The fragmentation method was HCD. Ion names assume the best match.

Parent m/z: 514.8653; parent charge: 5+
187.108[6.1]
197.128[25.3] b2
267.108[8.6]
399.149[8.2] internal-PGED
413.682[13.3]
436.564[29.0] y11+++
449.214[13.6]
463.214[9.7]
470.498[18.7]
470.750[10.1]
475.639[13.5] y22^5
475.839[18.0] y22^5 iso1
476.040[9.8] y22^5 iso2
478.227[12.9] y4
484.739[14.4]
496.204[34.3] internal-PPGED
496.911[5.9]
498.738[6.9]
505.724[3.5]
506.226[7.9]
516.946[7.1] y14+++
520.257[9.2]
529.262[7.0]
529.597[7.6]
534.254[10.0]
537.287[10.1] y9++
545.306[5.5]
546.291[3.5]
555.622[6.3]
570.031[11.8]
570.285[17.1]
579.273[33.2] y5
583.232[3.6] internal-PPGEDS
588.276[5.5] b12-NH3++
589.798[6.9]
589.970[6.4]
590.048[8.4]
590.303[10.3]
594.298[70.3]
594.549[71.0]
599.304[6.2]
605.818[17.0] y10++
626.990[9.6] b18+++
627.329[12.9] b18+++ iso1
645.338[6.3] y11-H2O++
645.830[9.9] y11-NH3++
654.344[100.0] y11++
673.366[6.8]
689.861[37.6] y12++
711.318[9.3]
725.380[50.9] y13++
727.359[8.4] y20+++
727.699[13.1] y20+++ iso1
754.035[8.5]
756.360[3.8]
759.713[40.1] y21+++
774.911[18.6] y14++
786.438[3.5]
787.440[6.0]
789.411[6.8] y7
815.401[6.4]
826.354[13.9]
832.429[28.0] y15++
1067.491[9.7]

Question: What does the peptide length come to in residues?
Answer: Length: 24 residues.

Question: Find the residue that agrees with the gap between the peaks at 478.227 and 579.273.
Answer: The gap is 101.046, which matches threonine (T), residue mass 101.048.

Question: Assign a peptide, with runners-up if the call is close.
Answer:
1) PVPPGEDSKDVAAPHRQPLTSSER, 0.99